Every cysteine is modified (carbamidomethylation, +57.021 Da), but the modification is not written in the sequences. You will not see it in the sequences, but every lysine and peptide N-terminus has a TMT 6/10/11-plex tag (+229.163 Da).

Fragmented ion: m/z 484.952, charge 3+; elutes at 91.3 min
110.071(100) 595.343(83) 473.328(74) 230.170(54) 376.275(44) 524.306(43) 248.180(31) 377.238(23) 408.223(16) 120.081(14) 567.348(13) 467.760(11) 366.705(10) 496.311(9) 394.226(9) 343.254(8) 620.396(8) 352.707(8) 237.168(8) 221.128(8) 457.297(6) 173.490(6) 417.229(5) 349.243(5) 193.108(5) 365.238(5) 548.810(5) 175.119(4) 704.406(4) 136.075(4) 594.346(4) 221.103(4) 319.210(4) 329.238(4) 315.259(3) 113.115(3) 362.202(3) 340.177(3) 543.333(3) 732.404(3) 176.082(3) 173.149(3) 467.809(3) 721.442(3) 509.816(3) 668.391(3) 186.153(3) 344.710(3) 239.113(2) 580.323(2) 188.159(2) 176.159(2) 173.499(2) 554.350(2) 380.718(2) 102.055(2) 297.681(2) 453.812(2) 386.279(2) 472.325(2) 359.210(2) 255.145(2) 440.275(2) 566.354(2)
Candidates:
* FFAHTFPK (99%)
Modified residues: only the fixed ones
Formula: C67[13C]8H107N13[15N]2O14
Calculated monoisotopic mass: 1451.8331 Da
Explained intensity: 74%
Backbone bonds with an ion: 7 of 7
Fragment assignments:
110.071 imm(H)
120.081 imm(F)
221.103 internal HT-H2O
230.170 cleaved tag
237.168 y2^2
239.113 internal HT
349.243 a1
366.705 b4^2
376.275 y1
377.238 b1
408.223 b5-H2O^2
417.229 b5^2
473.328 y2
496.311 a2
524.306 b2
567.348 a3
595.343 b3
620.396 y3
704.406 a4
721.442 y4
732.404 b4

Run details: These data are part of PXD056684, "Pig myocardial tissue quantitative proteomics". The sample material stems from Sus scrofa domesticus. Proteolysis was carried out with trypsin. Spectra from Orbitrap Fusion, fragmentation method HCD.